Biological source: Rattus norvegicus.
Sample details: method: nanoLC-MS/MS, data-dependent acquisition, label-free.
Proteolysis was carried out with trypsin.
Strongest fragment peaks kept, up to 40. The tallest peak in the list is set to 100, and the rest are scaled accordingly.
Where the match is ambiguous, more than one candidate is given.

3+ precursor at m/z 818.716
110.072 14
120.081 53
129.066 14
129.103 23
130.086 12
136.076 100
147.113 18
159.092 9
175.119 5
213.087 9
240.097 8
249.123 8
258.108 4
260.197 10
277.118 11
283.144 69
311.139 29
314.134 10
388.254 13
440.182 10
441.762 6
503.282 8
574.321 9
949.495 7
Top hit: YFEQPDTFNPEHFLDAN(+0.98)GALK (90%)
PTMs: deamidation on N17 | Matched intensity: 96% | Backbone bonds with an ion: 8 of 20 | Measured neutral mass: 2453.126 Da
Explained peaks:
110.072 14 immonium H
120.081 53 immonium F
129.066 14 internal-GA
129.103 23 y1-H2O
130.086 12 y1-NH3
136.076 100 immonium Y
147.113 18 y1
159.092 9 ?
175.119 5 ?
213.087 9 internal-PD
240.097 8 internal-EQ-H2O
249.123 8 internal-TF
258.108 4 internal-EQ
260.197 10 y2
277.118 11 internal-FE
283.144 69 a2
311.139 29 b2
314.134 10 internal-PDT
388.254 13 y4
440.182 10 b3
441.762 6 ?
503.282 8 y5
574.321 9 y6
949.495 7 y9